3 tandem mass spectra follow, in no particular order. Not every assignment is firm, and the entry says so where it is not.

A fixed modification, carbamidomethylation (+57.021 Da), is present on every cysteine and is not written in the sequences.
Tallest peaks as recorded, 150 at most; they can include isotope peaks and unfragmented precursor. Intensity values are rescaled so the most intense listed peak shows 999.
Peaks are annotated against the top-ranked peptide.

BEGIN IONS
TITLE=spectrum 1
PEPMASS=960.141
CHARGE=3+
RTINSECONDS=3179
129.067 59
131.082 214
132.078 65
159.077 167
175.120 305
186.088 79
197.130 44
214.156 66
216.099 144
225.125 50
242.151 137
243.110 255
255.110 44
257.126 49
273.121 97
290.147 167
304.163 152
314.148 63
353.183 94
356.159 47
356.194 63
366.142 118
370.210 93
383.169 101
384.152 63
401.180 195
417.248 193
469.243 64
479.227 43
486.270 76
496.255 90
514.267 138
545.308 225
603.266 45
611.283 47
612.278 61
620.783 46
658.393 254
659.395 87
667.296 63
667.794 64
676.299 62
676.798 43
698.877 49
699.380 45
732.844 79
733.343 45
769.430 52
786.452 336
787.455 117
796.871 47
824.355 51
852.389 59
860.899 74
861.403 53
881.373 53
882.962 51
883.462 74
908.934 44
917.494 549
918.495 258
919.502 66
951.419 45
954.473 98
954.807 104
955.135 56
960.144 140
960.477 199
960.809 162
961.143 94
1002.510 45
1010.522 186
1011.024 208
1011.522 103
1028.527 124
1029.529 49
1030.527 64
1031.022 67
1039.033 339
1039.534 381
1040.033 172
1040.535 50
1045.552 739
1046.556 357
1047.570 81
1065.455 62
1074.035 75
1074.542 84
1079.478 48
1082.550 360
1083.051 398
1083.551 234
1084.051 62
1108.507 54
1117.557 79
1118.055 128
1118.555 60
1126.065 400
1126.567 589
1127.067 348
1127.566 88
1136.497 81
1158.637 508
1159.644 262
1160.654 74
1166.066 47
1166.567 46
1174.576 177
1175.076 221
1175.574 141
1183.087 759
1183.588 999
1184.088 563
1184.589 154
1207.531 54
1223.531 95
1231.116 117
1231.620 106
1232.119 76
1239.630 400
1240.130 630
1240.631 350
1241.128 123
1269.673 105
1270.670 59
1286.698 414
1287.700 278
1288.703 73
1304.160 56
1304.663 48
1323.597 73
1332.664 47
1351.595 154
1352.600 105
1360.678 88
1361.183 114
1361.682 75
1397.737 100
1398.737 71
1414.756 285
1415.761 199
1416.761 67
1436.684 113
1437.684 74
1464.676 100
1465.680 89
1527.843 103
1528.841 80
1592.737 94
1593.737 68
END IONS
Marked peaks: nothing assigned
Candidate: none found

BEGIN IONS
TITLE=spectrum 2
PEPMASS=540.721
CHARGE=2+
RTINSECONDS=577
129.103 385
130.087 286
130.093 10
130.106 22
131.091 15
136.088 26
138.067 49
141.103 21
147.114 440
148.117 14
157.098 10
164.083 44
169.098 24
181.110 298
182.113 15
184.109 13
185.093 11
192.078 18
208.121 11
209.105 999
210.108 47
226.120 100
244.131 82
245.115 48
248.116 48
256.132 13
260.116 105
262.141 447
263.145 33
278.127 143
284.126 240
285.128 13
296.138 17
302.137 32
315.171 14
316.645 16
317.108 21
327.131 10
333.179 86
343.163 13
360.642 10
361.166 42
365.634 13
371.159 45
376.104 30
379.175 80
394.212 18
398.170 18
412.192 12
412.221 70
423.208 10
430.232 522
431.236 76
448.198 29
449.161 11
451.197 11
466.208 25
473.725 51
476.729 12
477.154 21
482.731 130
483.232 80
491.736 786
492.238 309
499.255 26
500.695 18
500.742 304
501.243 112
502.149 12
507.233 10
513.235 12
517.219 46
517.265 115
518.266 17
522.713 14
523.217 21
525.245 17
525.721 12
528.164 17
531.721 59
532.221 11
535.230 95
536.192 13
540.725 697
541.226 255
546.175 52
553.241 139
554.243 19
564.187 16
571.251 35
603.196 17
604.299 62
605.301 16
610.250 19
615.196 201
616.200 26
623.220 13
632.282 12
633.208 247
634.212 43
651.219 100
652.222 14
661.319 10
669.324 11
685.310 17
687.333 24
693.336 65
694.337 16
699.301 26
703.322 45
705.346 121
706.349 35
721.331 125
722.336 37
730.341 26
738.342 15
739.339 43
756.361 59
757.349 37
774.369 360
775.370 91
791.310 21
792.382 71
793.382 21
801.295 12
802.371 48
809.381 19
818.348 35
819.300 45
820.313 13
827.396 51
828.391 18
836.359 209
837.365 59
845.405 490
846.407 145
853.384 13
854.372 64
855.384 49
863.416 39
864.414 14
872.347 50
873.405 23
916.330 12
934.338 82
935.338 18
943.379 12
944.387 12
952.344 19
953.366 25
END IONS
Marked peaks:
- b2, 209.105
- prec-H3PO4 2+, 491.736
- prec 2+, 540.725
- y4, 430.232
- y9-H3PO4, 845.405
- y2, 262.141
- y1, 147.114
- y1-H2O, 129.103
- y8-H3PO4, 774.369
- prec-H3PO4 2+ M+1, 492.238
- a2, 181.110
- y1-NH3, 130.087
- prec 2+ M+1, 541.226
- b6-H2O, 633.208
- int PAD, 284.126
- b9-H3PO4, 836.359
- y9-H3PO4 M+1, 846.407
- b3-H3PO4, 278.127
- b6-H3PO4, 553.241
- b8-H3PO4, 721.331
- y7, 705.346
- y5, 517.265
- b6, 651.219
- y8-H3PO4 M+1, 775.370
- y3, 333.179
- y2-H2O, 244.131
- b9, 934.338
- b4-H3PO4, 379.175
- y4 M+1, 431.236
- y4-H2O, 412.221
- y6, 604.299
- prec-H2O 2+, 531.721
- b9-H3PO4 M+1, 837.365
- b5-H2O, 546.175
- y8, 872.347
- y2-NH3, 245.115
- b2 M+1, 210.108
- int SPAD, 371.159
- b6-H2O M+1, 634.212
- b8-H3PO4 2+, 361.166
- b8-H3PO4 M+1, 722.336
- y7 M+1, 706.349
- y2 M+1, 263.145
- b3, 376.104
- y5-H2O, 499.255
- b5-H3PO4, 466.208
- y7-H2O, 687.333
- int PA, 169.098
- y1-H2O M+1, 130.106
- b4, 477.154
- b6-H2O 2+, 317.108
- int PA-CO, 141.103
- b6-H3PO4 M+1, 554.243
- b9 M+1, 935.338
- y5 M+1, 518.266
- y6 M+1, 605.301
- b5, 564.187
- a2 M+1, 182.113
- y1-NH3 M+1, 131.091
- y1 M+1, 148.117
- y3-H2O, 315.171
- b6 M+1, 652.222
- int PAD M+1, 285.128
- int SSPA, 343.163
- a5, 536.192
- a6, 623.220
- int SPA, 256.132
- b7-H2O 2+, 365.634
- b9-H2O, 916.330
- y9, 943.379
- y9 M+1, 944.387
- b8-H2O, 801.295
- a4, 449.161
- prec-H2O 2+ M+1, 532.221
- int SP, 185.093
- int SP-CO, 157.098
- y9-H3PO4 2+, 423.208
Candidate: HAS[Phospho]TSSPADK
How sure: almost certain

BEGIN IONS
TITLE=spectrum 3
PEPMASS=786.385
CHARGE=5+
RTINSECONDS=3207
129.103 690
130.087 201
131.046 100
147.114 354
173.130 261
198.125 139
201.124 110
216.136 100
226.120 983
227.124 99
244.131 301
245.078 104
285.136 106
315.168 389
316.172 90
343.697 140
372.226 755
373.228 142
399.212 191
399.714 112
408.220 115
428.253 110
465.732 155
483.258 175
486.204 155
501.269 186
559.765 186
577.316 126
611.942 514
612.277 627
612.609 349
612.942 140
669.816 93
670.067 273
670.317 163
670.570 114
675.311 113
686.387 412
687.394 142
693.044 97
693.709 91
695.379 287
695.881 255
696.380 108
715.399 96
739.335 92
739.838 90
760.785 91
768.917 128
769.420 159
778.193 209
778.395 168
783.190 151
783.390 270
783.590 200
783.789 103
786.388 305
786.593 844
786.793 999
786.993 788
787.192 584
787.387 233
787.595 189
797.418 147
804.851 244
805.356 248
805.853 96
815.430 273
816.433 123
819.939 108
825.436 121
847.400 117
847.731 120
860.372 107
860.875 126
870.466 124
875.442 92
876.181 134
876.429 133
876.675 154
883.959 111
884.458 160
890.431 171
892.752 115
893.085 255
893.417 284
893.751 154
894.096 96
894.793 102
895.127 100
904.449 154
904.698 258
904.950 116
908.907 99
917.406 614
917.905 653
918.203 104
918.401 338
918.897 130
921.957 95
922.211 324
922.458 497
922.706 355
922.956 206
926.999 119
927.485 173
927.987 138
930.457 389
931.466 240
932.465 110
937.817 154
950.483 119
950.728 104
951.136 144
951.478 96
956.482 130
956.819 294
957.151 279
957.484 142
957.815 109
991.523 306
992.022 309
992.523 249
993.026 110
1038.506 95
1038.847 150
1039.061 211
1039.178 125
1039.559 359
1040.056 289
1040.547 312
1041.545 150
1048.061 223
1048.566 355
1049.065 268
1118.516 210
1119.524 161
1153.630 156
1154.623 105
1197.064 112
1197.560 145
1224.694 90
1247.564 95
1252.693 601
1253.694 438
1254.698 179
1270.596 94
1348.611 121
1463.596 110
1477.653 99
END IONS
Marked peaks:
- prec 5+ M+2, 786.793
- b2-H2O, 226.120
- prec 5+ M+1, 786.593
- prec 5+ M+3, 786.993
- y3, 372.226
- y1-H2O, 129.103
- y16 2+ M+1, 917.905
- y16 3+ M+1, 612.277
- y16 2+, 917.406
- b11, 1252.693
- y16 3+, 611.942
- b11 M+1, 1253.694
- y6, 686.387
- b3, 315.168
- y8, 930.457
- b18-NH3 2+, 1039.559
- b18 2+ M+1, 1048.566
- y1, 147.114
- y16 3+ M+2, 612.609
- y16 2+ M+2, 918.401
- b17 2+ M+1, 992.022
- b17 2+, 991.523
- prec 5+, 786.388
- b2, 244.131
- b25 3+ M+1, 956.819
- b18-NH3 2+ M+1, 1040.056
- b12 2+, 695.379
- y23 3+ M+2, 893.417
- b25 3+ M+2, 957.151
- y7, 815.430
- b18 2+ M+2, 1049.065
- b12 2+ M+1, 695.881
- y23 3+ M+1, 893.085
- b17 2+ M+2, 992.523
- y14 2+ M+1, 805.356
- y14 2+, 804.851
- y8 M+1, 931.466
- b18 2+, 1048.061
- b18-H2O 2+, 1039.061
- y10, 1118.516
- y1-NH3, 130.087
- y7-H2O 2+, 399.212
- y4, 501.269
- y10 2+, 559.765
- b11 M+2, 1254.698
- y4-H2O, 483.258
- y10 M+1, 1119.524
- b15 2+ M+1, 884.458
- b13 2+ M+1, 769.420
- b10, 1153.630
- int PQME, 486.204
- y8 2+, 465.732
- y23 3+ M+3, 893.751
- b27 3+ M+1, 1038.847
- y7-H2O, 797.418
- y6 M+1, 687.394
- b25 3+ M+3, 957.484
- y3 M+1, 373.228
- y16 3+ M+3, 612.942
- y6 2+, 343.697
- b25 3+, 956.482
- y16 2+ M+3, 918.897
- b13 2+, 768.917
- y15-NH3 2+ M+1, 860.875
- b10 2+, 577.316
- b27 3+ M+2, 1039.178
- y7 M+1, 816.433
- y12, 1348.611
- y7 2+, 408.220
- y23 3+, 892.752
- y7-H2O 2+ M+1, 399.714
- b15 2+, 883.959
- b4, 428.253
- b17 2+ M+3, 993.026
- y8 M+2, 932.465
- b12 2+ M+2, 696.380
- y15-NH3 2+, 860.372
- int HF, 285.136
- int DE, 245.078
- b1, 131.046
- a2, 216.136
- b2-H2O M+1, 227.124
- y13, 1477.653
- y14 2+ M+2, 805.853
- b6, 715.399
- y11, 1247.564
- b27 3+, 1038.506
- b15-NH3 2+, 875.442
- y13 2+, 739.335
- a11, 1224.694
- int AIM, 316.172
- y13 2+ M+1, 739.838
Candidate: [Carbamyl]-SIAIMRPNNLVHFTESKLPQMETEGMDEGKEPQK
How sure: highly likely

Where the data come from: Protease used: trypsin. Acquisition details: instrument Orbitrap Exploris 480, fragmentation HCD.